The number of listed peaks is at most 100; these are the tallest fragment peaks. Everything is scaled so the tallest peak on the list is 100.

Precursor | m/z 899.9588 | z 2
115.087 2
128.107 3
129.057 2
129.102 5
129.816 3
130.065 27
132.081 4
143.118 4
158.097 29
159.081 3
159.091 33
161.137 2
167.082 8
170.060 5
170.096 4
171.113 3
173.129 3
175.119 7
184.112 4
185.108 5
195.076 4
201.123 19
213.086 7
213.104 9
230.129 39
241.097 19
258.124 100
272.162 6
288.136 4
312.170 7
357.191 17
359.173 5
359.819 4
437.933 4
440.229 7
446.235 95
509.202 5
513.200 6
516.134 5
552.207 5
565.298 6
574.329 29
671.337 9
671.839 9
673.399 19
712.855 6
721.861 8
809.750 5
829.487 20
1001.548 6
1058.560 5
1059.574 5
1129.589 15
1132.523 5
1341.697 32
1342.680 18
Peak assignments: 175.119 -> y1 +R | 446.235 -> y4 +PSS | 574.329 -> y5 +K | 673.399 -> y6 +V | 829.487 -> y8 +GV | 1001.548 -> y9 +D(+57.02) | 1058.560 -> y10 +G | 1129.589 -> y11 +A | 565.298 -> y11²⁺ | 1341.697 -> y13 +PD | 671.337 -> y13²⁺ | 721.861 -> y14²⁺ +T | 258.124 -> b2 +WA | 357.191 -> b3 +V | 712.855 -> y14-H2O²⁺ | 440.229 -> b4-H2O | 230.129 -> a2 | 143.118 -> internal AV-CO | 171.113 -> internal AV | 173.129 -> internal VT-CO | 201.123 -> internal VT | 213.086 -> internal PD | 272.162 -> internal AVT | 159.091 -> imm(W) | 671.839 -> y13²⁺ iso1
Candidate: WAVTPDAGD(+57.02)GVVKPSSR
P(correct): 0.75
Measured neutral mass: 1797.903 Da

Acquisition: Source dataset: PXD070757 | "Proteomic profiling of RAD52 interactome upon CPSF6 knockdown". Origin (species): Homo sapiens. Cells lysed in HEPES/Triton buffer, anti-FLAG M2 agarose immunoprecipitation, SDS elution, short SDS-PAGE run, in-gel trypsin digestion, nanoLC-MS/MS on Q Exactive. Sample details: strain: HEK293T; material: cells; genotype: control shRNA; treatment: RAD52-FLAG bait; extract: anti-FLAG immunoprecipitation. Enzyme: trypsin. Instrument: Q Exactive (fragmentation by HCD).